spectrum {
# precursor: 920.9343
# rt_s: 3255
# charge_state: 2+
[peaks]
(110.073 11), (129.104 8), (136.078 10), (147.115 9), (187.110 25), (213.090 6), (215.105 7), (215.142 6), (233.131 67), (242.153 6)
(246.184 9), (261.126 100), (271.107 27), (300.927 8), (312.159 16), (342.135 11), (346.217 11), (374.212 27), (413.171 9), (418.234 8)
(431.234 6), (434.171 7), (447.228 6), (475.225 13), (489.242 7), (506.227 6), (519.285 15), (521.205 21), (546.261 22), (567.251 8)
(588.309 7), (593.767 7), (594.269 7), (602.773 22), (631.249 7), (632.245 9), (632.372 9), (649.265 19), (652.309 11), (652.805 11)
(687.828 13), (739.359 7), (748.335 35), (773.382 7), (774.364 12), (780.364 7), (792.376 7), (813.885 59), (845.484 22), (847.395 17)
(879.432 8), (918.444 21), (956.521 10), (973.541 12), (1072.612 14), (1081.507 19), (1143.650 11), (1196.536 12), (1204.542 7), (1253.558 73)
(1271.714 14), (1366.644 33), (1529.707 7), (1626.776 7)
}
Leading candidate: DVPYIGDYAVVQSYHD (confident, 99%)
Calculated monoisotopic mass: 1839.8315 Da
Explained intensity: 64%
Bonds covered: 12 of 15
Precursor neutral mass: 1839.854 Da
Order taken from the database: D1-V2, A9-V10, H15-D16
Peak assignments:
271.11	y(2) +HD
434.17	y(3) +Y
521.21	y(4) +S
649.27	y(5) +Q
748.34	y(6) +V
918.44	y(8) +AV
1081.51	y(9) +Y
1196.54	y(10) +D
1253.56	y(11) +G
1366.64	y(12) +I
1529.71	y(13) +Y
1626.78	y(14) +P
813.89	y(14)^2+
215.11	b(2) +DV
312.16	b(3) +P
475.23	b(4) +Y
588.31	b(5) +I
631.25	y(5)-H2O
187.11	a(2)
447.23	a(4)
233.13	int. PY-CO
261.13	int. PY
374.21	int. PYI
431.23	int. PYIG
546.26	int. PYIGD
110.07	H immonium
136.08	Y immonium

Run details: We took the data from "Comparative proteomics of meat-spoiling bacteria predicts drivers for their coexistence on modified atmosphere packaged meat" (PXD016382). Recorded for this sample: material: bacterial cells; medium: meat simulation medium; time: exponential growth phase. Enzyme: trypsin. MS2 spectra: HCD, acquired on Q Exactive HF-X.